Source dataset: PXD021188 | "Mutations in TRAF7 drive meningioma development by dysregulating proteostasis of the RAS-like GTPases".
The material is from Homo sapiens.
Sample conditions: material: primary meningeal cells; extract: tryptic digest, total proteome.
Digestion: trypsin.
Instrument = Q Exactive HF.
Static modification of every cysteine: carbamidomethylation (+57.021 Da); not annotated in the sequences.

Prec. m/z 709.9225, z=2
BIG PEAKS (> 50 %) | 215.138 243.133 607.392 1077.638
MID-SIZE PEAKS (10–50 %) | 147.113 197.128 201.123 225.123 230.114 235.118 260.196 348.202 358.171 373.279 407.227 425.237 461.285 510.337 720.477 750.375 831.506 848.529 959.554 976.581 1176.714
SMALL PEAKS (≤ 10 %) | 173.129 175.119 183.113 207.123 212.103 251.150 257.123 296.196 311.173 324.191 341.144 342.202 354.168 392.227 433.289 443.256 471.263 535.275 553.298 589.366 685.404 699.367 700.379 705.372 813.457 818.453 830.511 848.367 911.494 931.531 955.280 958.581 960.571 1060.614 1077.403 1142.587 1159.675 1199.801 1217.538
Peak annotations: {"y1": 147.113, "internal-VT-CO": 173.129, "internal-VT-H2O": 183.113, "internal-VT": 201.123, "internal-PH-CO": 207.123, "internal-TQ-H2O": 212.103, "a2": 215.138, "b2-H2O": 225.123, "internal-TQ": 230.114, "internal-PH": 235.118, "b2": 243.133, "internal-HL": 251.150, "internal-QQ": 257.123, "y2": 260.196, "b3-H2O": 324.191, "b3": 342.202, "internal-LPH": 348.202, "internal-TQQ": 358.171, "y3": 373.279, "b4-H2O": 425.237, "b4": 443.256, "internal-LPHL": 461.285, "y4": 510.337, "b5-H2O": 553.298, "y5": 607.392, "b6": 699.367, "y6": 720.477, "y7-NH3": 831.506, "y7": 848.529, "y8-NH3": 959.554, "y8": 976.581, "y9-NH3": 1060.614, "y9": 1077.638, "y10-NH3": 1159.675, "y10": 1176.714}
Possible sequences: {"ELVTQQLPHLLK": "high, 99%"}
Mods: none
Calculated mass: 1417.8293 Da
Mass error: +0.8 ppm
Matched intensity: 84%
Backbone bonds with an ion: 10 of 11
Protein's organism: Homo sapiens
Observed mass: 1417.830 Da